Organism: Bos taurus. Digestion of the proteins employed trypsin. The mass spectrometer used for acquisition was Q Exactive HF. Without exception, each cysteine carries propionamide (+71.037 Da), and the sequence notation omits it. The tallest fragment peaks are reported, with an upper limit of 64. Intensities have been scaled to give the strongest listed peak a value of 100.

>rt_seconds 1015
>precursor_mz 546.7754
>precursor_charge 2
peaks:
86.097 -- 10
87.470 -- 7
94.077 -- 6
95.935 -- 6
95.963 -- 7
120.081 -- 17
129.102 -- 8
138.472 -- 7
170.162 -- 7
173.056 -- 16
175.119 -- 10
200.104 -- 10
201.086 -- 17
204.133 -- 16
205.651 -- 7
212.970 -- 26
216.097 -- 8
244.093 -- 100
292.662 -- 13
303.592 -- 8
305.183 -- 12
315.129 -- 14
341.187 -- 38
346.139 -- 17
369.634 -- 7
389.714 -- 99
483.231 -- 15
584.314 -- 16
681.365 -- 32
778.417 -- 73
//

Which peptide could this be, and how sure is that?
{"DGAAPPPQSPR": "very strong"}

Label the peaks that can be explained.
b(2) at 173.056, y(1) at 175.119, internal GAA at 200.104, a(3) at 216.097, b(3) at 244.093, y(5)(2+) at 292.662, b(4) at 315.129, y(6)(2+) at 341.187, y(7)(2+) at 389.714, y(5) at 584.314, y(6) at 681.365, y(7) at 778.417